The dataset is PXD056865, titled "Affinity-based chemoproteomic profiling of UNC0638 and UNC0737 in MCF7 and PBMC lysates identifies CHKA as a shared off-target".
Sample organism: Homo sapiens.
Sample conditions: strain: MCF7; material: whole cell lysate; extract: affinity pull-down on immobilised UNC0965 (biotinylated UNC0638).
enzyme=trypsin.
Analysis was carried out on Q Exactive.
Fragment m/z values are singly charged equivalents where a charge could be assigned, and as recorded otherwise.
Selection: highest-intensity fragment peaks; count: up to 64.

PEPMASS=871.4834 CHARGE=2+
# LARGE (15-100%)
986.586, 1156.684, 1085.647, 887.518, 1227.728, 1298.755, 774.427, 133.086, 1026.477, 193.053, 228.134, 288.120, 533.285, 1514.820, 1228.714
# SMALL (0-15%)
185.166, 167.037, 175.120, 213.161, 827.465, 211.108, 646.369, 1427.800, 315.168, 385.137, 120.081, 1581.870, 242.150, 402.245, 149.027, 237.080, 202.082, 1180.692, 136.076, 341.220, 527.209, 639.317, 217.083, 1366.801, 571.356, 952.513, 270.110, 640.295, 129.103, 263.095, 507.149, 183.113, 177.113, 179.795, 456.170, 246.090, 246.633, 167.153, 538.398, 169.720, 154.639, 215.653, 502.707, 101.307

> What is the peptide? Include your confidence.
LNSEAAAVVLQLMNIR
Confidence: very high

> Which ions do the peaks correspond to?
* 175.120 = y1
* 185.166 = int VL-CO
* 202.082 = int NS
* 211.108 = b2-NH3
* 213.161 = int VL
* 217.083 = int SE
* 228.134 = b2
* 242.150 = int LQ
* 246.090 = int MN
* 270.110 = int SEA-H2O
* 288.120 = int SEA
* 315.168 = b3
* 341.220 = int VLQ
* 402.245 = y3
* 533.285 = y4
* 639.317 = b7-H2O
* 640.295 = b7-NH3
* 646.369 = y5
* 774.427 = y6
* 887.518 = y7
* 986.586 = y8
* 1085.647 = y9
* 1156.684 = y10
* 1227.728 = y11
* 1298.755 = y12
* 1427.800 = y13
* 1514.820 = y14

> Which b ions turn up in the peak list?
b2 and b3.